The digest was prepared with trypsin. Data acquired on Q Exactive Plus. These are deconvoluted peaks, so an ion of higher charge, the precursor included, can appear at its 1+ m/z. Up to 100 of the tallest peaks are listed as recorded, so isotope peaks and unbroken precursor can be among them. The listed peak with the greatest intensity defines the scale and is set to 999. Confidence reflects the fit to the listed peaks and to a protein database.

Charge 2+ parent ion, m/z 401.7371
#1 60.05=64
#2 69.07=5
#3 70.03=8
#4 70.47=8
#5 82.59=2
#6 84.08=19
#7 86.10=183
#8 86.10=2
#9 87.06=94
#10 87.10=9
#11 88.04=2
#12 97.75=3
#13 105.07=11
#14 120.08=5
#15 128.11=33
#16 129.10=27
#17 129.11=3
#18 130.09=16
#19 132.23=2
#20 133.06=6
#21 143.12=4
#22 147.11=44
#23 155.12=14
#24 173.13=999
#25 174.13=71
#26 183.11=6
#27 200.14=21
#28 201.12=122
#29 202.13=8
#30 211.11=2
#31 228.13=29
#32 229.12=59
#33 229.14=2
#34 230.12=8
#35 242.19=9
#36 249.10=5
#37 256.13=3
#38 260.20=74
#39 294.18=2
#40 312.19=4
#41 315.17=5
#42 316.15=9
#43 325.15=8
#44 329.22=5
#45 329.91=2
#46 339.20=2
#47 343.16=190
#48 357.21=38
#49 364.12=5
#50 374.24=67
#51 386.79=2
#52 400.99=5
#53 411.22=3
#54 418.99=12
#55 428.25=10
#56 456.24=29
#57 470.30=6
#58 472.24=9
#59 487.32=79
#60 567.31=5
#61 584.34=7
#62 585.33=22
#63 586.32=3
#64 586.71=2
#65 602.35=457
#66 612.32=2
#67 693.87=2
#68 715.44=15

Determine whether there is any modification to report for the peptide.
None to report.

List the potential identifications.
SIDLNLK
Probability correct: 99%

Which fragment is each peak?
{"147.11": "y1", "260.20": "y2", "374.24": "y3", "487.32": "y4", "602.35": "y5", "715.44": "y6", "201.12": "b2", "316.15": "b3", "129.10": "y1-H2O", "130.09": "y1-NH3", "242.19": "y2-H2O", "357.21": "y3-NH3", "470.30": "y4-NH3", "584.34": "y5-H2O", "585.33": "y5-NH3", "183.11": "b2-H2O", "411.22": "b4-H2O", "60.05": "a1", "173.13": "a2", "200.14": "int LN-CO", "228.13": "int LN", "229.12": "int ID", "343.16": "int DLN", "456.24": "int IDLN", "84.08": "K-NH3 immonium", "86.10": "L/I immonium", "87.06": "N immonium", "88.04": "D immonium", "87.10": "L/I immonium 13C", "174.13": "a2 13C", "202.13": "b2 13C", "229.14": "int LN 13C", "230.12": "int ID 13C"}

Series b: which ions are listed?
b2 and b3.

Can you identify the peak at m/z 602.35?
Identity of m/z 602.35: y5 - the last 5 residues (DLNLK), charge 1+.